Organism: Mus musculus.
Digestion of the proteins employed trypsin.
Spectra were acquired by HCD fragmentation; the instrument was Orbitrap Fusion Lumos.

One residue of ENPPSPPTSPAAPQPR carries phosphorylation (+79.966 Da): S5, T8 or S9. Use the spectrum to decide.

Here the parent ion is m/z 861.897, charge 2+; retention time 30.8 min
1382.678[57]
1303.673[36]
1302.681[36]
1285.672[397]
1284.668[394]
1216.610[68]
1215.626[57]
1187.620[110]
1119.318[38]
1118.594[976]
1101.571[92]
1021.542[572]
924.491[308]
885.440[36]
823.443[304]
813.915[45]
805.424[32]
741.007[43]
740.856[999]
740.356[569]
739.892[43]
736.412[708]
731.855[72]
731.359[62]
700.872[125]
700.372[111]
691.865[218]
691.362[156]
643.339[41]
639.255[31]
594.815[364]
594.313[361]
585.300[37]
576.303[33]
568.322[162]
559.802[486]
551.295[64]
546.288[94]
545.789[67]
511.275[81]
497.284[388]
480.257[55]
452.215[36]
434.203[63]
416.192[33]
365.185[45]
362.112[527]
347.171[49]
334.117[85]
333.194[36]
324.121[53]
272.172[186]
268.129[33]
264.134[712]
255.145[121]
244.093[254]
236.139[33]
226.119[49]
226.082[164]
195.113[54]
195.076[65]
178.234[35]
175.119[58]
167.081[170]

The modification is located at S5, i.e. ENPPS[Phospho]PPTSPAAPQPR. y11 2+ at 559.802, y10 at 1021.542 and y11 at 1118.594 will fit S5 but will not fit T8. There is a fit between y11 2+ at 559.802, y10 at 1021.542 and y11 at 1118.594 and S5, and none between y11 2+ at 559.802, y10 at 1021.542 and y11 at 1118.594 and S9.

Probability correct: 0.99
Marked peaks:
740.856 y14 2+ isotope
1118.594 y11
736.412 y7
1021.542 y10
740.356 y14 2+
362.112 int(PPS[Phospho])
559.802 y11 2+
1285.672 y13-H3PO4 isotope
1284.668 y13-H3PO4
497.284 y4
594.815 y12-H3PO4 2+ isotope
594.313 y12-H3PO4 2+
924.491 y9
823.443 y8
244.093 b2
691.865 y14-H3PO4 2+ isotope
272.172 y2
226.082 b2-H2O
568.322 y5
691.362 y14-H3PO4 2+
255.145 y2-NH3
1187.620 y12-H3PO4
1101.571 y11-NH3
511.275 y10 2+
551.295 y5-NH3
175.119 y1
480.257 y4-NH3
195.113 int(PP)
324.121 b3-NH3
226.119 int(PQ)